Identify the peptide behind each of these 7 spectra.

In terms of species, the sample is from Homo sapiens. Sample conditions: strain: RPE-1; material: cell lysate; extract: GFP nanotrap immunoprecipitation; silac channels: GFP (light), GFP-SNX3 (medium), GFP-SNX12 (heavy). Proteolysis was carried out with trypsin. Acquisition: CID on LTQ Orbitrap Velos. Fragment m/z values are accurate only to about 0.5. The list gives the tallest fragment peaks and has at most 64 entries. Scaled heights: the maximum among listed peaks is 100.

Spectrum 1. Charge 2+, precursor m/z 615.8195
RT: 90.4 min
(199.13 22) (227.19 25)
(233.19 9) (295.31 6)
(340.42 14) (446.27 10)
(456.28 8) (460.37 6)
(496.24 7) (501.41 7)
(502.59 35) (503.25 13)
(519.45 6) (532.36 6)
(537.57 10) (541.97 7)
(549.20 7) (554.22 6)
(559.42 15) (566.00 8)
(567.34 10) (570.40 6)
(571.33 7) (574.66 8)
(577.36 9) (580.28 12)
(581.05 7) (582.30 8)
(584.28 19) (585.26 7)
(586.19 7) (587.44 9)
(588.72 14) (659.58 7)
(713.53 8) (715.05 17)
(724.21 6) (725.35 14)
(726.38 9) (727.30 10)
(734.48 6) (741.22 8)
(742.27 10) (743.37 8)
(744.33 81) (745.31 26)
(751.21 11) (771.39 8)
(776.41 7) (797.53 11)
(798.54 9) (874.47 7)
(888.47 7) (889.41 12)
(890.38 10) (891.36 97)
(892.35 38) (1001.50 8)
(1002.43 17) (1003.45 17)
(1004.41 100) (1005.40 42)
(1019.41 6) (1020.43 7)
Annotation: 456.28: y4; 584.28: y5; 744.33: y6; 891.36: y7; 446.27: y7²⁺; 1004.41: y8; 502.59: y8²⁺; 559.42: y9²⁺; 227.19: b2; 1019.41: b8; 727.30: y6-NH3; 1001.50: b8-H2O; 1002.43: b8-NH3; 199.13: a2; 585.26: y5 isotope; 745.31: y6 isotope; 892.35: y7 isotope; 1005.40: y8 isotope
Best candidate: LLLFC[+57.0215]QEDGK[+8.0142] (near certain, 99%)

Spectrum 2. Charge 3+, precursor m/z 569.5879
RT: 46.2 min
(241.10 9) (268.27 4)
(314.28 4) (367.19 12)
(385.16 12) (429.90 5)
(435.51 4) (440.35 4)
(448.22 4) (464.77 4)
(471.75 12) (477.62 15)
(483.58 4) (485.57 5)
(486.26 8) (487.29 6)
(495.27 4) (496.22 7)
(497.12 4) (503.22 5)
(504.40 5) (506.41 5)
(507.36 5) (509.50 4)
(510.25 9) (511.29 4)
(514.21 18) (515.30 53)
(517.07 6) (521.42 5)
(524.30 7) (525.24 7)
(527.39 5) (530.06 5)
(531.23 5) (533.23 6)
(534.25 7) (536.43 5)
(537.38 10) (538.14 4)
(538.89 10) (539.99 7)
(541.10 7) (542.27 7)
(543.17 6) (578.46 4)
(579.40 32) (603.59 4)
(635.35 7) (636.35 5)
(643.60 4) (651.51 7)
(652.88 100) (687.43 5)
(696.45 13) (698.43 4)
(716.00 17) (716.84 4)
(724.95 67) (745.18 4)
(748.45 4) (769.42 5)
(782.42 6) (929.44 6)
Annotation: 782.42: y6; 471.75: y7²⁺; 515.30: y8²⁺; 579.40: y9²⁺; 652.88: y10²⁺; 696.45: y11²⁺; 724.95: y12²⁺; 716.00: y12-H2O²⁺; 241.10: b2-H2O; 385.16: b4-H2O
Best candidate: EEGSFQSC[+57.0215]SFC[+57.0215]K[+8.0142]PK[+8.0142] (near certain, 99%)

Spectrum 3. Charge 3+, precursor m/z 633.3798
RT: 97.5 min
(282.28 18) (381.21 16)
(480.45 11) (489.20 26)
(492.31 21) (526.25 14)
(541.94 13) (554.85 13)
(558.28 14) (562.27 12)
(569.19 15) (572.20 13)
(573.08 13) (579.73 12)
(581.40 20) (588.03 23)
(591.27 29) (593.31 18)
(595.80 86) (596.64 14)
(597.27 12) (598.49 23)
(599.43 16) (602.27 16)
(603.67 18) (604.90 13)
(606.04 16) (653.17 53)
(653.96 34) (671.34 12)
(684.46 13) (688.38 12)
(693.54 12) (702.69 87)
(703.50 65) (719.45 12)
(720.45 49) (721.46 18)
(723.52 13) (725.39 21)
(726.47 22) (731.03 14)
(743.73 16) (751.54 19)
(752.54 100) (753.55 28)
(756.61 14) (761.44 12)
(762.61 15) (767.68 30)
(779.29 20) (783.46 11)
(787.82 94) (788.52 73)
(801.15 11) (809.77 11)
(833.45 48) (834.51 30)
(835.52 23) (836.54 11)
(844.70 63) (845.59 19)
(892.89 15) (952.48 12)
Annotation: 492.31: y4; 591.27: y5; 720.45: y6; 833.45: y7; 653.17: y12²⁺; 702.69: y13²⁺; 752.54: y14²⁺; 787.82: y15²⁺; 844.70: y16²⁺; 595.80: y17³⁺; 593.31: b6; 952.48: b10; 719.45: b8-H2O; 721.46: y6 isotope; 834.51: y7 isotope
Best candidate: LPLAVVGSNTIIEVNGK[+8.0142]R[+10.0083] (near certain, 99%)

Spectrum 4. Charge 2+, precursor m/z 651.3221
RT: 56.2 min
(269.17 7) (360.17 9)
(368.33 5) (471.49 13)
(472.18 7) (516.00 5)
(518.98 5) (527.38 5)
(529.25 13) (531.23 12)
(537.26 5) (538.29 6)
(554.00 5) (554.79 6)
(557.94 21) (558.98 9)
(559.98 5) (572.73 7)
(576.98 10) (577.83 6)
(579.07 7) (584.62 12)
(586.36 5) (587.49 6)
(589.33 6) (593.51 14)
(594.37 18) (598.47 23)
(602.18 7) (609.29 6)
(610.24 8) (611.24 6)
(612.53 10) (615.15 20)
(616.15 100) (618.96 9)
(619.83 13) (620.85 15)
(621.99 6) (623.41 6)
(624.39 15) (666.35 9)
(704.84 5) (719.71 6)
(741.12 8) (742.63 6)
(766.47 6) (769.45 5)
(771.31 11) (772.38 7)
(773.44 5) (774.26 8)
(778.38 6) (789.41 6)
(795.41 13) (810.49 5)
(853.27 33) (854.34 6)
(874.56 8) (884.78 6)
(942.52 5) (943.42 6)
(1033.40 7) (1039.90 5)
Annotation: 269.17: y2; 368.33: y3; 531.23: y4; 795.41: y6; 942.52: y7; 529.25: y8²⁺; 360.17: b3; 771.31: b6; 1033.40: b8; 778.38: y6-NH3; 772.38: b6 isotope
Best candidate: DEDFK[+8.0142]QYVNK[+8.0142] (near certain, 99%)

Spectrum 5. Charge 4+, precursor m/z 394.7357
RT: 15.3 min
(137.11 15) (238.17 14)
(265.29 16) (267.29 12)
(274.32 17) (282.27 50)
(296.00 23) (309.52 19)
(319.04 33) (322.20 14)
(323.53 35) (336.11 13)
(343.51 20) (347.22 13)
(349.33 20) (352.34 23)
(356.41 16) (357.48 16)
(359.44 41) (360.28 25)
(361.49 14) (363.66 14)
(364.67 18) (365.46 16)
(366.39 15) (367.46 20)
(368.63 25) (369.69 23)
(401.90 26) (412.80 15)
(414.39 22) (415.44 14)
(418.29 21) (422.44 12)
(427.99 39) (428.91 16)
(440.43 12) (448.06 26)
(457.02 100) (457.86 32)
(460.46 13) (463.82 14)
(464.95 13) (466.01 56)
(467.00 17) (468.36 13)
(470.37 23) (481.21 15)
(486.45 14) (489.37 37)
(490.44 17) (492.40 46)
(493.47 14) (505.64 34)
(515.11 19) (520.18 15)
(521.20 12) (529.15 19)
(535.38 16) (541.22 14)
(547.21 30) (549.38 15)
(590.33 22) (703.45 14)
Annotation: 282.27: y2; 418.29: y3; 489.37: y4; 590.33: y5; 703.45: y6; 401.90: y7²⁺; 466.01: y8²⁺; 427.99: y11³⁺; 492.40: y13³⁺; 547.21: b5; 274.32: b5²⁺; 267.29: a3
Best candidate: TGK[+8.0142]HDVQVLTAK[+8.0142]PR[+10.0083] (near certain, 99%)

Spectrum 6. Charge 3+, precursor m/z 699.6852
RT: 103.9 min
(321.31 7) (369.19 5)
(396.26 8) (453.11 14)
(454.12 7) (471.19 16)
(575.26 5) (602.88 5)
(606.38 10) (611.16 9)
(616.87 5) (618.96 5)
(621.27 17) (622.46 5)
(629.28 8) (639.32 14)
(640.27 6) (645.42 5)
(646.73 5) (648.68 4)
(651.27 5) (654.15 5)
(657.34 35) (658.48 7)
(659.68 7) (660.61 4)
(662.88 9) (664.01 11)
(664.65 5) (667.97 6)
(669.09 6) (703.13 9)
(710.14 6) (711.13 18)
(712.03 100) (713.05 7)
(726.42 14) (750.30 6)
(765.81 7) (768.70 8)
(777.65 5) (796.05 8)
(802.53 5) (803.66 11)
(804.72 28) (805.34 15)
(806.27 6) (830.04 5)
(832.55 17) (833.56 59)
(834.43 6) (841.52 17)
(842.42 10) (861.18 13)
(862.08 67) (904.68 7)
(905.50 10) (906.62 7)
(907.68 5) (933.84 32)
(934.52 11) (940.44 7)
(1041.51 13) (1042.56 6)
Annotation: 321.31: y2; 726.42: y5; 841.52: y6; 940.44: y7; 1041.51: y8; 606.38: y10²⁺; 712.03: y12²⁺; 805.34: y13²⁺; 833.56: y14²⁺; 862.08: y15²⁺; 905.50: y16²⁺; 933.84: y17²⁺; 703.13: y12-H2O²⁺; 796.05: y13-H2O²⁺; 471.19: b6-H2O or y7²⁺; 842.42: y6 isotope; 1042.56: y8 isotope
Best candidate: ETGSGGWPNGLTVDYLEK[+8.0142]R[+10.0083] (near certain, 99%)

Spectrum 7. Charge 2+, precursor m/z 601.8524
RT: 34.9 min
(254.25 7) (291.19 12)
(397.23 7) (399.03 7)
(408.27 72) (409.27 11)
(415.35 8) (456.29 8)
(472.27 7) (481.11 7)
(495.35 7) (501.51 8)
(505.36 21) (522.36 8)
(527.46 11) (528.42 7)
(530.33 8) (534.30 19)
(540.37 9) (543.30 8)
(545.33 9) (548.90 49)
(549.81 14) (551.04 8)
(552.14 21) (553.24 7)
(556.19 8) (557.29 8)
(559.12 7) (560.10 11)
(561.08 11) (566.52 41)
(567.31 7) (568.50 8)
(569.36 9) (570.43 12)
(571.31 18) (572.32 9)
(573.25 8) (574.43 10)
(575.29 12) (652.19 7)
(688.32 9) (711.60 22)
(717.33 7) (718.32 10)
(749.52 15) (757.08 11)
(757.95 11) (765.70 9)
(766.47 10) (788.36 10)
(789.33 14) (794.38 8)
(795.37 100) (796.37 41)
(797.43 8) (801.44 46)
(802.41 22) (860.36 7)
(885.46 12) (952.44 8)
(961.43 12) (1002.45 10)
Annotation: 254.25: y2; 408.27: y4; 652.19: y6; 788.36: y7; 1002.45: y9; 415.35: b4; 795.37: b7; 505.36: y5-H2O; 397.23: b4-H2O; 534.30: b5-NH3; 409.27: y4 isotope; 796.37: b7 isotope
Best candidate: TVTLK[+8.0142]EDPGK[+8.0142]V (very likely, 95%)